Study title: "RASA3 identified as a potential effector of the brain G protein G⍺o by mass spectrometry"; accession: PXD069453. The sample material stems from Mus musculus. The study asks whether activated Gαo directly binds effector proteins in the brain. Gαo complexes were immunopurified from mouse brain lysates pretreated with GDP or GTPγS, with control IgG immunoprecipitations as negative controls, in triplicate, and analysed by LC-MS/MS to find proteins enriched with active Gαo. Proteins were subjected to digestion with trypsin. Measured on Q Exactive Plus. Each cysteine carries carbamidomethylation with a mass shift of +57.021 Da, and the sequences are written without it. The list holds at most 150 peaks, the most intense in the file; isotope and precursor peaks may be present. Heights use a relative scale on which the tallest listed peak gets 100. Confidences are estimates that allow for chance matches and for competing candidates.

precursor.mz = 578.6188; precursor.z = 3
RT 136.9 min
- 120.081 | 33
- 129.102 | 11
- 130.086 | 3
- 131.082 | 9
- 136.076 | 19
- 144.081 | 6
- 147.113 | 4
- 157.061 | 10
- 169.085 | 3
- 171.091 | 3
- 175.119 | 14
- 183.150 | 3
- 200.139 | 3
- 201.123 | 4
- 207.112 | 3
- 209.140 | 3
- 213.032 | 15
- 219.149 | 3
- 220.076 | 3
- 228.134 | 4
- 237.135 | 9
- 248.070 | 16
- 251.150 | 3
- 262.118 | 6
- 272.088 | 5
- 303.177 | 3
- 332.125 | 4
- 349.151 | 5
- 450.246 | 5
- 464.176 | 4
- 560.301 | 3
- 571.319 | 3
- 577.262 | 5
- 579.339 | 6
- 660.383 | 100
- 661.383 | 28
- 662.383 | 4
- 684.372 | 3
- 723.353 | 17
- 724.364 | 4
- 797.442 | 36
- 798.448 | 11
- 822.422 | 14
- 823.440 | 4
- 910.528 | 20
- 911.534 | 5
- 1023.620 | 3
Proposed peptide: SCDSFNLLHPIFQR (0.99)
Mods: only the fixed ones
Bonds covered: 8 of 13
Source protein: Bridge-like lipid transfer protein family member 3B (Bltp3b, A2RSJ4)
Protein's organism: Mus musculus
Precursor neutral mass: 1732.835 Da
Stretches of unproven order: S1-C2, D3-N6, P10-I11
Fragment matches: 175.12: y(1), 303.18: y(2), 450.25: y(3), 660.38: y(5), 797.44: y(6), 910.53: y(7), 1023.62: y(8), 248.07: b(2), 220.08: a(2), 200.14: internal-NL-CO, 228.13: internal-NL, 251.15: internal-LH, 262.12: internal-FN, 349.15: internal-SFN, 464.18: internal-DSFN, 120.08: imm F, 661.38: y(5) isotope, 662.38: y(5) 2nd isotope, 798.45: y(6) isotope, 911.53: y(7) isotope